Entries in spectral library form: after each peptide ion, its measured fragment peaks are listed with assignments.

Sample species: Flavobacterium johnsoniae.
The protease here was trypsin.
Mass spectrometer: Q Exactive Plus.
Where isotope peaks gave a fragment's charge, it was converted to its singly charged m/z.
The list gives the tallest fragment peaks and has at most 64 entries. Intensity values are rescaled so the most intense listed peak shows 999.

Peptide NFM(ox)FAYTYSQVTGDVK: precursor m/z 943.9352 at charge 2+
167.3217   69 / 214.0866   77 / 231.1172   71 / 234.1247   273 a2 / 246.1825   198 y2 /
262.1185   244 b2 / 267.1154   208 int. FM(ox)-CO / 275.3424   75 / 278.7941   88 / 295.1117   162 int. FM(ox) /
323.1042   128 / 345.1570   217 b3-CH4SO / 366.0085   80 / 366.1477   267 int. M(ox)FA / 391.1439   87 b3-H2O /
409.1544   578 b3 / 418.2324   106 y4 / 519.2795   214 y5 / 556.2181   162 b4 / 563.2608   146 b5-CH4SO /
618.3486   94 y6 / 833.4395   327 y8 / 996.4988   671 y9 / 1097.5500   850 y10 / 1218.6379   101 /
1218.9479   102 / 1260.6158   999 y11 / 1331.6569   562 y12 / 1478.7159   759 y13
Confidence in the match: confident, 99%